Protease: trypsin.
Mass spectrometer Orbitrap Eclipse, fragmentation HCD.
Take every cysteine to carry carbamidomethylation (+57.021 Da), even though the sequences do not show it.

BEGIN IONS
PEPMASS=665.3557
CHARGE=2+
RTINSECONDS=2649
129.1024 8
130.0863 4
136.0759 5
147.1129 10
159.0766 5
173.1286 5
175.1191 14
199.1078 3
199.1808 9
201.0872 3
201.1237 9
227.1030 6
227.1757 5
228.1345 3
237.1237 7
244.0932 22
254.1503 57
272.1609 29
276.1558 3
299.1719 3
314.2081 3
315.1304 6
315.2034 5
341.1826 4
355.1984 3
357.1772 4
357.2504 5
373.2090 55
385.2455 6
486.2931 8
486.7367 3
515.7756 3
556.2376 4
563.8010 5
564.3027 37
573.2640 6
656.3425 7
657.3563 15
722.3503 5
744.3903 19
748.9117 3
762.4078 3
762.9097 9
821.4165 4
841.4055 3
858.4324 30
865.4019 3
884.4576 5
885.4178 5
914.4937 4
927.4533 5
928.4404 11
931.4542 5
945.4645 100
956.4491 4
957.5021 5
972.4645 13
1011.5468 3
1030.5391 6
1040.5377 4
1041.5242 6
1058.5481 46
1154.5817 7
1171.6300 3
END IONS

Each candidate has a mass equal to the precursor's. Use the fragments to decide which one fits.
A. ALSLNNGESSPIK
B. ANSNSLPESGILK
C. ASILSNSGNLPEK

Option C, ASILSNSGNLPEK.

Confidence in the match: 0.99
Interpreted peaks: [(129.10, "y(1)-H2O+"), (130.09, "y(1)-NH3+"), (147.11, "y(1)+"), (159.08, "b(2)+"), (173.13, "int. SI-CO"), (199.11, "int. PE-CO"), (199.18, "int. IL-CO"), (201.12, "int. SI"), (227.10, "int. PE"), (227.18, "int. IL"), (228.13, "int. NL"), (254.15, "b(3)-H2O+"), (272.16, "b(3)+"), (276.16, "y(2)+"), (314.21, "int. SIL"), (355.20, "y(3)-H2O+"), (357.25, "a(4)+"), (373.21, "y(3)+"), (385.25, "b(4)+"), (486.29, "y(4)+"), (657.36, "y(6)+"), (744.39, "y(7)+"), (841.41, "y(8)-NH3+"), (858.43, "y(8)+"), (927.45, "y(9)-H2O+"), (928.44, "y(9)-NH3+"), (945.46, "y(9)+"), (957.50, "b(10)+"), (1040.54, "y(10)-H2O+"), (1041.52, "y(10)-NH3+"), (1058.55, "y(10)+"), (1171.63, "y(11)+")]